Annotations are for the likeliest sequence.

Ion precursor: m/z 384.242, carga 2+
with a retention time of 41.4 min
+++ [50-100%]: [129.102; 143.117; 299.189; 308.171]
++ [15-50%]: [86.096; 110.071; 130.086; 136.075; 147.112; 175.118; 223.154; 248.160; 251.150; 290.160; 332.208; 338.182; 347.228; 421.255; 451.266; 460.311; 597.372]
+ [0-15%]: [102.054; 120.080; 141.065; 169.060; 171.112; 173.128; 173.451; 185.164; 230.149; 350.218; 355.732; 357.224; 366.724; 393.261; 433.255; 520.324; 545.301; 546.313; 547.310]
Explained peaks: 147.11 is y1, 248.16 is y2, 347.23 is y3, 460.31 is y4, 597.37 is y5, 299.19 is y5++, 355.73 is y6++, 171.11 is b2, 308.17 is b3, 421.26 is b4, 520.32 is b5, 129.10 is y1-H2O, 130.09 is y1-NH3, 230.15 is y2-H2O, 290.16 is b3-H2O, 143.12 is a2, 393.26 is a4, 223.15 is int. LH-CO, 251.15 is int. LH, 350.22 is int. HLV, 451.27 is int. HLVT, 86.10 is L/I immonium, 110.07 is H immonium
Best hit: GLHLVTK
P(correct): 0.99
Modifications: none
Share of listed intensity explained: 79%
Bonds covered: 6 of 6
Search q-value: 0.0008
Measured neutral mass: 766.469 Da

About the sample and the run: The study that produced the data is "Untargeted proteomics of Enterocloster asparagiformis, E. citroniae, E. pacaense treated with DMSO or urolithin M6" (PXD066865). Anaerobic cultures treated 4 h with 50 µM urolithin M6 or DMSO; cells pelleted, PBS-washed, sonicated in Tris/NaCl lysis buffer with protease inhibitors; soluble proteins analysed by untargeted LC-MS/MS on an Orbitrap Fusion. Conditions of this sample: material: cell lysate; treatment: vehicle (DMSO); time: 4 h. The digest was prepared with trypsin. Measured on Orbitrap Fusion.